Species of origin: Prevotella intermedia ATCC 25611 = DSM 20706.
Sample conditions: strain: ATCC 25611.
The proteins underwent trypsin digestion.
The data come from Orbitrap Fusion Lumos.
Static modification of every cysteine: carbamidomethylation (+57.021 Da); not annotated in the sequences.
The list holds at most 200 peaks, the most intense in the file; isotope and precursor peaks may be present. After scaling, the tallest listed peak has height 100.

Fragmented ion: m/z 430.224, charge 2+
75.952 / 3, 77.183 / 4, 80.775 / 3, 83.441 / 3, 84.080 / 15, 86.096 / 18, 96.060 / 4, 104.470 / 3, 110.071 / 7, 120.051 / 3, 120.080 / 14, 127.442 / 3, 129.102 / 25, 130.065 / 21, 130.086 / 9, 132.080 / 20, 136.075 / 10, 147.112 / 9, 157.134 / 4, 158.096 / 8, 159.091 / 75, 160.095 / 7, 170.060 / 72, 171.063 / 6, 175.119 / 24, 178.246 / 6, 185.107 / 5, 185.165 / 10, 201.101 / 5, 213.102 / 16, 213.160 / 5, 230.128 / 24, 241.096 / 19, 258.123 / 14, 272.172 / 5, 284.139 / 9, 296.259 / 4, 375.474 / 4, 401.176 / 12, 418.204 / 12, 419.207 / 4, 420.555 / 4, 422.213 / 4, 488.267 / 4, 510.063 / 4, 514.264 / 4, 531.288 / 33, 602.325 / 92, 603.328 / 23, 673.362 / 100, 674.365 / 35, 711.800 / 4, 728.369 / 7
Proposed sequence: WAAINER
P(correct): 99%
Chemical formula: C38H58N12O11 | Monoisotopic mass: 858.4348 Da | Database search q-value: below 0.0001 | Neutral mass: 858.433 Da
Fragment ions:
86.096: imm(L/I)
159.091: imm(W)
160.095: imm(W) 13C
175.119: y1
230.128: a2
258.123: b2
401.176: y3-NH3
418.204: y3
419.207: y3 13C
514.264: y4-NH3
531.288: y4
602.325: y5
603.328: y5 13C
673.362: y6
674.365: y6 13C